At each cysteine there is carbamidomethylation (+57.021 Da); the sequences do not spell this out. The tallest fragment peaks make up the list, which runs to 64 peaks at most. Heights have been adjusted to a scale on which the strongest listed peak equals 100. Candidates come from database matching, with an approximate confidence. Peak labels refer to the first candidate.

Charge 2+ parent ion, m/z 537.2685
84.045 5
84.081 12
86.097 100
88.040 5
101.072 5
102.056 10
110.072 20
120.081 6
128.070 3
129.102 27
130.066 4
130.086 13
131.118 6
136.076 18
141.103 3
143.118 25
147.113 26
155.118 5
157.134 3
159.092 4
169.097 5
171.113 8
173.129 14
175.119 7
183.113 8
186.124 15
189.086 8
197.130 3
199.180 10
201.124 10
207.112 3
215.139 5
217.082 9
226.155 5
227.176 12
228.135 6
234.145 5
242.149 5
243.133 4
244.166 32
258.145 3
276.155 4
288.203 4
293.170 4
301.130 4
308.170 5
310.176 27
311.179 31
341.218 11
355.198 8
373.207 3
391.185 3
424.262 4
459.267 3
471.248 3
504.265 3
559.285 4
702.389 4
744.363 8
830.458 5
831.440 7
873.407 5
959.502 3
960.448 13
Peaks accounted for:
imm. E-H2O	84.045
imm. K-NH3	84.081
imm. L/I	86.097
imm. E	102.056
y1-H2O	129.102
y1-NH3	130.086
y1	147.113
imm. W	159.092
a2	173.129
b2-H2O	183.113
b2	201.124
y2-H2O	226.155
y2	244.166
y3-H2O	355.198
y3	373.207
y4	559.285
y6	744.363
y7	873.407
y8	960.448
Leading candidate: LSEANWEPK (confident)
Modifications: none
Molecular formula: C48H72N12O16
Error: +3.3 ppm
Explained intensity: 48%
Protein: PERMeable eggshell (perm-4, O44144)
Neutral mass: 1072.522 Da

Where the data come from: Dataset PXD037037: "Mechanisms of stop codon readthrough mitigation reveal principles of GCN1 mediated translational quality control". Organisms in this study: Caenorhabditis elegans and Homo sapiens. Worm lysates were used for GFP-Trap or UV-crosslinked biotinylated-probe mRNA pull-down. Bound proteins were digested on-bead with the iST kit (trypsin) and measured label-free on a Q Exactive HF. The peptides result from digestion with trypsin. Fragmentation by HCD; spectra measured on Q Exactive HF.